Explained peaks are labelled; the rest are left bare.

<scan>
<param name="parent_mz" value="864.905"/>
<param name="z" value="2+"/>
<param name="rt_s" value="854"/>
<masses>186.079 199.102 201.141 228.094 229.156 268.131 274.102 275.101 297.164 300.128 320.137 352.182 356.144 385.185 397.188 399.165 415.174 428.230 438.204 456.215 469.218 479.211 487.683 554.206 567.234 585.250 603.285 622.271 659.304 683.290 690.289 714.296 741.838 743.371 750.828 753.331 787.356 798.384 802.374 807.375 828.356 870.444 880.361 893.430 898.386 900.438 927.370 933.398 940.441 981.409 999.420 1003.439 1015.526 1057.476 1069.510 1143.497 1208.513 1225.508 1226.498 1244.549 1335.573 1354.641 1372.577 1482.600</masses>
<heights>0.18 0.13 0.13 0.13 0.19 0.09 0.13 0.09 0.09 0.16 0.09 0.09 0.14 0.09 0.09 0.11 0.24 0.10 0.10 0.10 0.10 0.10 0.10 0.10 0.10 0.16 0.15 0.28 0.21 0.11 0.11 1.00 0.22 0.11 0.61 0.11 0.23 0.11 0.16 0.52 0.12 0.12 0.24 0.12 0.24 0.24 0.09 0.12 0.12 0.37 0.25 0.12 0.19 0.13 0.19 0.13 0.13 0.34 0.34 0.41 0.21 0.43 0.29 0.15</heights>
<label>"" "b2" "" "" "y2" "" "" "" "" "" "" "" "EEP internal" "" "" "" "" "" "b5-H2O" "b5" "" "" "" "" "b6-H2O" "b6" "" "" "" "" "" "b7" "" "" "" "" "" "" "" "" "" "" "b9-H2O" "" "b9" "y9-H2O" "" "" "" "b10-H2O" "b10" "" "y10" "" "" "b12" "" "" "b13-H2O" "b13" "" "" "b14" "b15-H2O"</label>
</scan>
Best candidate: TPAEGEEPSTSGTQQLP (0.98)
Mods: none
Theoretical neutral mass: 1727.7850 Da
Explained intensity: 39%
Bond coverage: 10 of 16
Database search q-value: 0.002
From protein: NEDD4-like E3 ubiquitin-protein ligase WWP2 (WWP2, O00308)
Location: 277-293
Protein's organism: Homo sapiens

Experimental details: Species sampled: Homo sapiens. The sample: run type: fraction series; strain: IHW09093; material: HLA-homozygous B lymphoblastoid cells; medium: RPMI with 15% fetal bovine serum and sodium pyruvate; extract: HLA-DQ-bound peptides (SPVL3 antibody affinity eluate); fraction: RP-HPLC fraction 18. These peptides were analyzed without prior protease digestion. Instrument of acquisition: TripleTOF 5600.